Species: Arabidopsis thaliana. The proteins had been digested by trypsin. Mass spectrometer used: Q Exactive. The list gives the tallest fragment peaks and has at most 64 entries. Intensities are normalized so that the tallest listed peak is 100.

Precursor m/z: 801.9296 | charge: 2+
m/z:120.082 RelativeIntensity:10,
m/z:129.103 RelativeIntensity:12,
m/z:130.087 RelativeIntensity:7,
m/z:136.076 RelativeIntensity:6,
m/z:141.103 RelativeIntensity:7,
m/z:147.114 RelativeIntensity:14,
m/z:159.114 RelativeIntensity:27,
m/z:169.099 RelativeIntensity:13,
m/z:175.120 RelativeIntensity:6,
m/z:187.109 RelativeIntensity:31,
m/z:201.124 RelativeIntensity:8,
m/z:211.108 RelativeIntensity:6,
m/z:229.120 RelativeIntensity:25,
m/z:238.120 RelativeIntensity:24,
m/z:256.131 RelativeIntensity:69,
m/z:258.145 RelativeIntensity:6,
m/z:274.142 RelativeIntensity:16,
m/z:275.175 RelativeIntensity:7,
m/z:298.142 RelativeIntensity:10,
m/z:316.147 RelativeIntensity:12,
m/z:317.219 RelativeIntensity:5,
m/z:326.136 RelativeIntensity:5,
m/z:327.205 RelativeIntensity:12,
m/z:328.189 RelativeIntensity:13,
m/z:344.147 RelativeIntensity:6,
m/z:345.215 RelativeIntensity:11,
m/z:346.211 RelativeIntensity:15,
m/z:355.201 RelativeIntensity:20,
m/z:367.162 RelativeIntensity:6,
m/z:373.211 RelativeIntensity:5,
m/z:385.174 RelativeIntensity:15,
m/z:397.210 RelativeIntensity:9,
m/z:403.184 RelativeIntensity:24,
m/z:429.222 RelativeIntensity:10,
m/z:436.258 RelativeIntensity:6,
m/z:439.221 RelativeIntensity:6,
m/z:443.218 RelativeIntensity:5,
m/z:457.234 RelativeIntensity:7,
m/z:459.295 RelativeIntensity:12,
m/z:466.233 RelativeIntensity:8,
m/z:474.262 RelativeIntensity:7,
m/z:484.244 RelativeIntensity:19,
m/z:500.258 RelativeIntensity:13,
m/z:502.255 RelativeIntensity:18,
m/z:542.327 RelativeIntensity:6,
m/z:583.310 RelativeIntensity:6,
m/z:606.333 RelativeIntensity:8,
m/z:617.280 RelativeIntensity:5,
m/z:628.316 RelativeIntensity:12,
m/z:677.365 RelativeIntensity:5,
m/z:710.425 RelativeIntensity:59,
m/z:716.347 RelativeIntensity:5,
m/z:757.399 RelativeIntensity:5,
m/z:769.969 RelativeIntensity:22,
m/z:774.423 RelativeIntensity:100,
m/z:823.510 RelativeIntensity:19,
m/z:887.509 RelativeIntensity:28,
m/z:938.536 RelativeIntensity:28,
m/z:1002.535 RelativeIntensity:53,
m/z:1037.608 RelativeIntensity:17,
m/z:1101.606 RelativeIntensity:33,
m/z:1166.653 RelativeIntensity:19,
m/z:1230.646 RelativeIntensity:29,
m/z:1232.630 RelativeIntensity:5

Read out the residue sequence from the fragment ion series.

At charge 2+, a precursor m/z of 801.9296 gives a neutral mass of 1601.845 Da.

y series | from C-terminus | start H2O + H+ (19.018):
y1 147.114: +128.096 = K
y2 275.175: +128.061 = Q
y3 346.211: +71.036 = A
y4 459.295: +113.084 = L/I
y5 606.333: +147.038 = M(+15.99)
y6 677.365: +71.032 = A
y7 774.423: +97.058 = P
y8 887.509: +113.086 = L/I
y9 1002.535: +115.026 = D
y10 1101.606: +99.071 = V
y11 1230.646: +129.040 = E
From the final y ion to the full peptide (MH+): 372.21 = an unassigned stretch

b series, reading in from the N-terminus, initial value a proton (1.007):
b2 187.109: +186.102 = a gap consistent with S + V
b3 274.142: +87.033 = S
b4 373.211: +99.069 = V
b5 502.255: +129.044 = E
b7 716.347: +214.092 = a gap consistent with D + V

Result: <gap 186.102>SVEVDLPAM[+15.9949]LAQK, incomplete where a mass is shown. L = Leu or Ile.

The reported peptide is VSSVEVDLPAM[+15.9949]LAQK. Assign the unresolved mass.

VS accounts for the 186.102 gap (calc. 186.100).
Its calculated mass is 1601.833 Da, and the precursor gives 1601.845.

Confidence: confident
Ions assigned:
147.114,y1
275.175,y2
346.211,y3
459.295,y4
606.333,y5
677.365,y6
774.423,y7
887.509,y8
1002.535,y9
1101.606,y10
1230.646,y11
187.109,b2
274.142,b3
373.211,b4
502.255,b5
716.347,b7
129.103,y1-H2O
130.087,y1-NH3
258.145,y2-NH3
710.425,y7-CH4SO
757.399,y7-NH3
823.510,y8-CH4SO
938.536,y9-CH4SO
1037.608,y10-CH4SO
1166.653,y11-CH4SO
169.099,b2-H2O
256.131,b3-H2O
355.201,b4-H2O
484.244,b5-H2O
583.310,b6-H2O
159.114,a2
345.215,a4
474.262,a5
201.124,int VE-CO
211.108,int VE-H2O
229.120,int VE
326.136,int EVD-H2O
328.189,int VEV
344.147,int EVD
397.210,int DLPA
403.184,int SSVE
429.222,int LPAM[+15.9949]
443.218,int VEVD
457.234,int EVDL
500.258,int PAM[+15.9949]LA
628.316,int PAM[+15.9949]LAQ